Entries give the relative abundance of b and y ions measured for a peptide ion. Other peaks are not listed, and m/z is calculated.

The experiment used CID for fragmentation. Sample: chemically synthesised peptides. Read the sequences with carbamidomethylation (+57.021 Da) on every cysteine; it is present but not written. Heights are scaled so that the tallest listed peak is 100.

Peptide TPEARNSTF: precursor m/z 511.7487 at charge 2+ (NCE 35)
166.086 11 y1
199.108 9 b2
267.134 9 y2
328.150 8 b3
348.177 1 y6++
354.166 1 y3
378.685 9 b7++
399.187 6 b4
412.698 4 y7++
429.209 25 b8++
461.225 100 y8++
468.209 1 y4
555.289 6 b5
624.310 11 y5
669.331 4 b6
695.347 22 y6
756.363 13 b7
824.390 25 y7
857.411 20 b8
921.442 4 y8

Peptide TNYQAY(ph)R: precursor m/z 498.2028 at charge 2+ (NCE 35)
175.119 1 y1
216.098 24 b2
379.161 15 b3
390.657 13 y5++
418.149 11 y2
447.679 5 y6++
489.186 100 y3
507.220 2 b4
578.257 3 b5
617.244 14 y4
780.308 54 y5
821.287 1 b6

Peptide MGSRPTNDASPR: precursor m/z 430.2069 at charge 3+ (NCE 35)
189.069 2 b2
272.172 2 y2
359.204 10 y3
372.677 4 b7++
465.709 6 b9++
507.260 2 y9++
509.225 1 b10++
545.268 4 y5
550.776 11 y10++
579.286 100 y11++

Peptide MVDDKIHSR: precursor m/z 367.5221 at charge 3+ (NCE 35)
175.119 1 y1
231.116 9 b2
256.651 1 y4++
262.151 2 y2
320.698 4 y5++
346.143 4 b3
351.678 19 b6++
378.212 11 y6++
399.210 3 y3
435.725 100 y7++
485.259 46 y8++
512.294 2 y4

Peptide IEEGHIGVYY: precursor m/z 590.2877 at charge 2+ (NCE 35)
182.081 21 y1
243.134 13 b2
345.145 39 y2
372.177 4 b3
376.192 2 y6++
404.703 2 y7++
418.219 2 b8++
429.198 3 b4
444.213 2 y3
469.224 3 y8++
499.751 100 b9++
501.234 5 y4
533.746 70 y9++
566.257 7 b5
614.318 4 y5
679.341 9 b6
736.362 3 b7
751.377 2 y6
808.399 11 y7
835.431 56 b8
937.441 42 y8
998.494 51 b9
1066.484 8 y9

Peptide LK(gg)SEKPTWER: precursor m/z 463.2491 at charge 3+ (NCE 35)
175.119 5 y1
304.162 3 y2
344.674 49 y5++
350.703 2 b5++
356.229 19 b2
399.229 3 b6++
408.722 9 y6++
443.261 7 b3
449.753 3 b7++
473.243 1 y7++
490.241 19 y3
516.759 100 y8++
572.304 13 b4
591.289 15 y4
607.314 5 b9++
637.828 57 y9++
688.341 42 y5
700.399 10 b5
816.436 2 y6

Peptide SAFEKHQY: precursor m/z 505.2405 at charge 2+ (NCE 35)
159.076 5 b2
182.081 7 y1
288.150 3 y4++
306.145 7 b3
310.140 12 y2
350.674 2 b6++
414.704 82 b7++
426.206 100 y6++
435.187 7 b4
447.199 17 y3
461.725 10 y7++
563.282 4 b5
575.294 19 y4
700.341 8 b6
704.336 21 y5
828.400 5 b7
851.405 20 y6

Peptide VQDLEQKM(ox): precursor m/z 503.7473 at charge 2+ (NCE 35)
166.053 48 y1
228.134 32 b2
294.148 13 y2
343.161 21 b3
390.184 2 y6++
421.224 19 b7++
422.207 22 y3
454.213 45 y7++
456.245 10 b4
551.249 20 y4
585.288 13 b5
664.333 20 y5
713.346 11 b6
779.360 100 y6
841.441 50 b7
907.419 2 y7

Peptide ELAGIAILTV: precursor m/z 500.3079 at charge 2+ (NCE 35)
219.134 28 y2
243.134 7 b2
314.171 17 b3
332.218 59 y3
371.193 6 b4
445.302 17 y4
484.277 100 b5
516.339 76 y5
555.314 20 b6
668.398 93 b7
686.445 3 y7
757.482 4 y8
781.482 46 b8
882.529 38 b9